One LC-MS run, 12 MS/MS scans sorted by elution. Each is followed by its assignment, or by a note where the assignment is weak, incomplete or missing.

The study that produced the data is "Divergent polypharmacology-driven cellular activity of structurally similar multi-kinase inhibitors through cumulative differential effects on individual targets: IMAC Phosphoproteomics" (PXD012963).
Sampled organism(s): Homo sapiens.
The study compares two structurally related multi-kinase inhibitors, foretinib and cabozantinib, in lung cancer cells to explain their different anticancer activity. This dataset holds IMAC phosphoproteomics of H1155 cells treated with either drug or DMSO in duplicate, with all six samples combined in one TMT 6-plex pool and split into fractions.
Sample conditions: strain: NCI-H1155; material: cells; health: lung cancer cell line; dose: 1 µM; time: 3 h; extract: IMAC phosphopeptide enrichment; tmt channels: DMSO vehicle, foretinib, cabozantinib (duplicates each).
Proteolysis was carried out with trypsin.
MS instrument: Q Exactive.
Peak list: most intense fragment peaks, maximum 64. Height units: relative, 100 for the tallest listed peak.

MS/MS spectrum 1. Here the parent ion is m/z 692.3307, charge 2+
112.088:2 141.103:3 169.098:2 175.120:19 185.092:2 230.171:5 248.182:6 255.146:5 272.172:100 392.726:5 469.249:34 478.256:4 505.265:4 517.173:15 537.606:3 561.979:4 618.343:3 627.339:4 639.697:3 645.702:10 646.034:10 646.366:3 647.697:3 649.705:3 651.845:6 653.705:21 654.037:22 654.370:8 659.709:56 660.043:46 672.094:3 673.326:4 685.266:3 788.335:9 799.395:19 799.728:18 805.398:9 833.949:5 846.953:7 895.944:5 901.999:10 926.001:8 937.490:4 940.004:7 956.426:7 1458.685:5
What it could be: no reliable match

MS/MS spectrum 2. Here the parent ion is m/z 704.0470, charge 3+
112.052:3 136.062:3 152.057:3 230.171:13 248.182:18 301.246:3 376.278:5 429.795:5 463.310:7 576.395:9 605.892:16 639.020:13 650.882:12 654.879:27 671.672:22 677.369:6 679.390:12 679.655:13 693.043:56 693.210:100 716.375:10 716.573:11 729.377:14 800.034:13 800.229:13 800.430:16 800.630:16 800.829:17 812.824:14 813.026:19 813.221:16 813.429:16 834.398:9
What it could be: unknown

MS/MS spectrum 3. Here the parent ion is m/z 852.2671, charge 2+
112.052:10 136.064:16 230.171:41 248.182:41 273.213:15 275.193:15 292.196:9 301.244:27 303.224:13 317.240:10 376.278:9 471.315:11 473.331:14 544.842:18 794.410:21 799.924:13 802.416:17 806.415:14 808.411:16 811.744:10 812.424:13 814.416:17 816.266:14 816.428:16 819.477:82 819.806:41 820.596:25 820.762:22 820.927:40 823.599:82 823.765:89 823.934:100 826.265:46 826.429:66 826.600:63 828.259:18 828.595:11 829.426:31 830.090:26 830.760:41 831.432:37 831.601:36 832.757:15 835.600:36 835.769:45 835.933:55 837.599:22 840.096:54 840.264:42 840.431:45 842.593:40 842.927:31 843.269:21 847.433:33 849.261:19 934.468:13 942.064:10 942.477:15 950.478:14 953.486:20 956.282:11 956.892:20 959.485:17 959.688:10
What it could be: unidentified

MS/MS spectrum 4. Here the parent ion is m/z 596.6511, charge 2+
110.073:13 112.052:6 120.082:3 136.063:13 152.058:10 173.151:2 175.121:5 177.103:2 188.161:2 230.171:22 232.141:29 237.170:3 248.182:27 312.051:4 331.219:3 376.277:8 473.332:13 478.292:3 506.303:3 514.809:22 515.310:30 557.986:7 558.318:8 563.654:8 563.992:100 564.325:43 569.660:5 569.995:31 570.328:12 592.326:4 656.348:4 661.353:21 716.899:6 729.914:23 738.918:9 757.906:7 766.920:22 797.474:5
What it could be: not identified

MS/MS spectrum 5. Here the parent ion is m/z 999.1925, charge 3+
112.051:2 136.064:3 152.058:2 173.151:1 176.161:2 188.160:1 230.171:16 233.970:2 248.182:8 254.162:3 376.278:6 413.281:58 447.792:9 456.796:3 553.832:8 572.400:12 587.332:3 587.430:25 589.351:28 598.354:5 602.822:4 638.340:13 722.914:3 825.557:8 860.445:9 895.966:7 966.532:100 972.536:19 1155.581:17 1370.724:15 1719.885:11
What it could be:
* [+229.1629]-K[+229.1629]PESPYGNLC[+58.0055]DAPDS[+79.9663]PRPVK[+229.1629]	0.90
Protein: A-kinase anchor protein 11 (AKAP11, Q9UKA4) | Species: Homo sapiens
Peak assignments: 230.171 cleaved tag | 254.162 internal PR | 376.278 y1 | 413.281 y5^2 | 447.792 y6-98^2 | 553.832 y8-98^2 | 572.400 y3 | 587.430 b1 | 589.351 y9-98^2 | 602.822 y8^2 | 638.340 y9^2 | 722.914 b9^2 | 825.557 y5 | 966.532 precursor-98^3

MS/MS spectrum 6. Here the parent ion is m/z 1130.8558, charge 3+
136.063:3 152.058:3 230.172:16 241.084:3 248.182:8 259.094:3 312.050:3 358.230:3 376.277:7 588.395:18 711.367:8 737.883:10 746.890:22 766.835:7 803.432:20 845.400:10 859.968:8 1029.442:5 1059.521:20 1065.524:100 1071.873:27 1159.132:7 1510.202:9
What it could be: no confident match

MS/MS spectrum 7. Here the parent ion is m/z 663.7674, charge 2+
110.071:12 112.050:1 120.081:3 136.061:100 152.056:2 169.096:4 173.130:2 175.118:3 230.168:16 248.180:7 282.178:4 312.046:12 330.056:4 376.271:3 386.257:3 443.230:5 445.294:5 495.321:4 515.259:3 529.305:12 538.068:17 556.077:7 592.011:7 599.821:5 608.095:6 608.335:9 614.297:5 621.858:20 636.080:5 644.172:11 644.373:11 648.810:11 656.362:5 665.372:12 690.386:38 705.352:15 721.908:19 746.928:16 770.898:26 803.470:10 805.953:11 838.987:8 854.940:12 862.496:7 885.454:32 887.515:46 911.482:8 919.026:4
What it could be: unassigned

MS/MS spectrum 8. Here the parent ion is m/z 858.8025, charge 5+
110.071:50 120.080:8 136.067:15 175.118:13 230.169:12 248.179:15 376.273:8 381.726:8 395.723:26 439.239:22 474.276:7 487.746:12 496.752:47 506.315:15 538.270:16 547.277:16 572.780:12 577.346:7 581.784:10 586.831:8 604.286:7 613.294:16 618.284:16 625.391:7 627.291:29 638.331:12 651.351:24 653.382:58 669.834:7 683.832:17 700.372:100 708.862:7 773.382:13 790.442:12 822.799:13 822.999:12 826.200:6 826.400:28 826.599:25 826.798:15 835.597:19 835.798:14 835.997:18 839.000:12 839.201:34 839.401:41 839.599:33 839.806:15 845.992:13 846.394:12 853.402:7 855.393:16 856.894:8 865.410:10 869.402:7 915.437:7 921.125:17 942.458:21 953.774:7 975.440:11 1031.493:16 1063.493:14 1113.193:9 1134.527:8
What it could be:
* [+229.1629]-LYFHSDTC[+58.0055]LPLRPQEM[+15.9949]EVDS[+79.9663]EDEK[+229.1629]DPEWLR	0.75
* [+229.1629]-LYFHS[+79.9663]DTC[+58.0055]LPLRPQEM[+15.9949]EVDSEDEK[+229.1629]DPEWLR	0.10
* [+229.1629]-LYFHSDT[+79.9663]C[+58.0055]LPLRPQEM[+15.9949]EVDSEDEK[+229.1629]DPEWLR	0.05
The site of the modification is ambiguous.
Protein: Polycomb protein SUZ12 (SUZ12, Q15022) | Species: Homo sapiens
Peak assignments for the leading candidate: 110.071 immonium H | 120.080 immonium F | 175.118 y1 | 230.169 cleaved tag | 395.723 b4^2 | 439.239 b5^2 | 474.276 y3 | 487.746 b6-18^2 | 496.752 b6^2 | 506.315 b2 | 538.270 b7-18^2 | 547.277 b7^2 | 586.831 y7^2 | 625.391 a3 | 651.351 y8^2 | 653.382 b3 | 700.372 y5 | 708.862 y9^2 | 773.382 y10^2 | 790.442 b4 | 839.201 precursor-98^5 | 839.401 precursor-98^5 iso1 | 839.599 precursor-98^5 iso2 | 839.806 precursor-98^5 iso3 | 845.992 precursor-64^5 | 855.393 precursor-17^5 | 865.410 y12-98^2

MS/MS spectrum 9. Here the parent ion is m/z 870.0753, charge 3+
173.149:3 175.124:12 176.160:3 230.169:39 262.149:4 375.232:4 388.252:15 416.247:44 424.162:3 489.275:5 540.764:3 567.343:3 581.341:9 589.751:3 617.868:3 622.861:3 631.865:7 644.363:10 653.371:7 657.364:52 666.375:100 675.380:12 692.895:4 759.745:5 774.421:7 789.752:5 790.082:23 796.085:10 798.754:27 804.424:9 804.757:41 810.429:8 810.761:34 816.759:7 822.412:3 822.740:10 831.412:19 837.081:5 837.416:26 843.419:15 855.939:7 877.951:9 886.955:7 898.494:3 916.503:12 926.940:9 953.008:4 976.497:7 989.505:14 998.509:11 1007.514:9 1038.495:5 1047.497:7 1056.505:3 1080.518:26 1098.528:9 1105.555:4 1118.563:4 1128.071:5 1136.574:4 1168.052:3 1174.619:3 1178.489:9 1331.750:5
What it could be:
* [+229.1629]-WPFSGK[+229.1629]TS[+79.9663]PPC[+58.0055]S[+79.9663]PANLSR	0.85
* [+229.1629]-WPFSGK[+229.1629]T[+79.9663]SPPC[+58.0055]S[+79.9663]PANLSR	0.05
The site of the modification is ambiguous.
Protein: Choline-phosphate cytidylyltransferase A (PCYT1A, P49585) | Species: Homo sapiens
Peak assignments for the leading candidate: 230.169 cleaved tag | 262.149 y2 | 375.232 y3 | 388.252 a1 | 416.247 b1 | 489.275 y4 | 581.341 b6^2 | 622.861 b7-18^2 | 631.865 b7^2 | 657.364 y6 | 666.375 b8-98^2 | 804.424 b5 | 837.416 precursor-98^3 | 1331.750 b8-98

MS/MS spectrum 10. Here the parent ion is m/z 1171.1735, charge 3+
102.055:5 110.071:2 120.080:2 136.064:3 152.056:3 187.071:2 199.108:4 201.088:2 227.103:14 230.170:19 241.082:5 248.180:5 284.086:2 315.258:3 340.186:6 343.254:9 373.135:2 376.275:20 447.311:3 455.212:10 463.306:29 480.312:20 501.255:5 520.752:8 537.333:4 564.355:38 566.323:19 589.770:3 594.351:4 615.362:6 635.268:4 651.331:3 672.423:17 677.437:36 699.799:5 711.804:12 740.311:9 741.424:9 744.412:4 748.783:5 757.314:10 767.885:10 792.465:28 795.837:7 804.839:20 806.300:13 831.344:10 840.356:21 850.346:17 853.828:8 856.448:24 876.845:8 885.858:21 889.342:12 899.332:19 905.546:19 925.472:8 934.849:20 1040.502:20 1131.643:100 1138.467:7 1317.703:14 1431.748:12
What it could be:
* [+229.1629]-LHGGFDS[+79.9663]DC[+58.0055]S[+79.9663]EDGEALNGEPELDLTSK[+229.1629]	0.90
Protein: GTP-binding protein 1 (GTPBP1, O00178) | Species: Homo sapiens
Peak assignments: 102.055 immonium E | 110.071 immonium H | 120.080 immonium F | 187.071 internal GE | 199.108 internal EP-28 | 201.088 internal EA | 227.103 internal EP | 230.170 cleaved tag | 315.258 a1 | 340.186 internal PEL | 343.254 b1 | 373.135 internal DGEA | 376.275 y1 | 455.212 internal PELD | 463.306 y2 | 480.312 b2 | 520.752 b8-98^2 | 537.333 b3 | 564.355 y3 | 566.323 y8^2 | 594.351 b4 | 677.437 y4 | 741.424 b5 | 792.465 y5 | 856.448 b6 | 905.546 y6 | 925.472 b7-98 | 1040.502 b8-98 | 1131.643 y8 | 1138.467 b8 | 1317.703 y10 | 1431.748 y11

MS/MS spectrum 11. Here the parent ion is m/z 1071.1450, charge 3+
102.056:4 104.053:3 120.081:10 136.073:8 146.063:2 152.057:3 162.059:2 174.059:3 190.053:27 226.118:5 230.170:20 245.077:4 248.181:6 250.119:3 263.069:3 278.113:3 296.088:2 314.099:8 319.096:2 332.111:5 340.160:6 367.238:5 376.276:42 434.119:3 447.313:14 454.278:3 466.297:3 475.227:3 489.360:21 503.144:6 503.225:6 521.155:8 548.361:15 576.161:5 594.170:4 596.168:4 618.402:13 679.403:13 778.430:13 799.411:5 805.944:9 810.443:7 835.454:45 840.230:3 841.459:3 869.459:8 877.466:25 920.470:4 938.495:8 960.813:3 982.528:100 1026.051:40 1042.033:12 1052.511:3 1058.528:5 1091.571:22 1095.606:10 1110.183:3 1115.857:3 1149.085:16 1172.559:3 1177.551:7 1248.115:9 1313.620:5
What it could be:
* [+42.0106]-M[+15.9949]EDSMDMDM[+15.9949]SPLRPQNYLFGC[+58.0055]ELK[+229.1629]	0.35
* [+42.0106]-M[+15.9949]EDSMDM[+15.9949]DMSPLRPQNYLFGC[+58.0055]ELK[+229.1629]	0.30
* [+42.0106]-M[+15.9949]EDSM[+15.9949]DMDMSPLRPQNYLFGC[+58.0055]ELK[+229.1629]	0.20
The site of the modification is ambiguous.
Protein: Nucleophosmin (NPM1, P06748) | Species: Homo sapiens
Peak assignments for the leading candidate: 102.056 immonium E | 104.053 immonium M | 120.081 immonium F | 162.059 a1 | 190.053 b1 | 230.170 cleaved tag | 314.099 internal EDS-18 | 319.096 b2 | 332.111 internal EDS | 340.160 internal PQN | 376.276 y1 | 434.119 b3 | 454.278 internal SPLR | 489.360 y2 | 503.144 b4-18 | 503.225 internal PQNY | 521.155 b4 | 618.402 y3

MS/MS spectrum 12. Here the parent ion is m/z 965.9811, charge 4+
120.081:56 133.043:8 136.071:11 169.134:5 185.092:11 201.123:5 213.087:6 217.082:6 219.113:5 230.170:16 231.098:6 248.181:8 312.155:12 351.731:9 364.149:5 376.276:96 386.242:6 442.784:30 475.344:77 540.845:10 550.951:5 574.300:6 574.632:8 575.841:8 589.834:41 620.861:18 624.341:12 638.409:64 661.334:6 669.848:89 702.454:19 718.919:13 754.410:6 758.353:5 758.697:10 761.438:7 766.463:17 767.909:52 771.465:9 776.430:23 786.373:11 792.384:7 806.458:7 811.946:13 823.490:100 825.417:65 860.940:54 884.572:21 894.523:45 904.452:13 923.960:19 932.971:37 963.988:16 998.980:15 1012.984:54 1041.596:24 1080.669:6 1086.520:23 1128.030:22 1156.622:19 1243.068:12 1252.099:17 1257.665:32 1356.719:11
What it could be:
* [+229.1629]-K[+229.1629]DS[+79.9663]LPVC[+58.0055]PVDASGC[+58.0055]FTTEVTDFAGQYVK[+229.1629]	0.90
Protein: Isoleucine--tRNA ligase, cytoplasmic (IARS1, P41252) | Species: Homo sapiens
Peak assignments: 120.081 immonium F | 201.123 internal VT | 213.087 internal TE-18 | 217.082 internal TD | 219.113 internal FA | 230.170 cleaved tag | 231.098 internal TE | 312.155 internal PVD | 351.731 b2^2 | 364.149 internal TDF | 376.276 y1 | 386.242 b3-98^2 | 442.784 b4-98^2 | 475.344 y2 | 540.845 b6-98^2 | 589.834 b6^2 | 638.409 y3 | 661.334 b7-18^2 | 702.454 b2 | 766.463 y4 | 806.458 y5-17 | 823.490 y5 | 884.572 b4-98 | 894.523 y6 | 1041.596 y7 | 1080.669 b6-98 | 1156.622 y8 | 1257.665 y9 | 1356.719 y10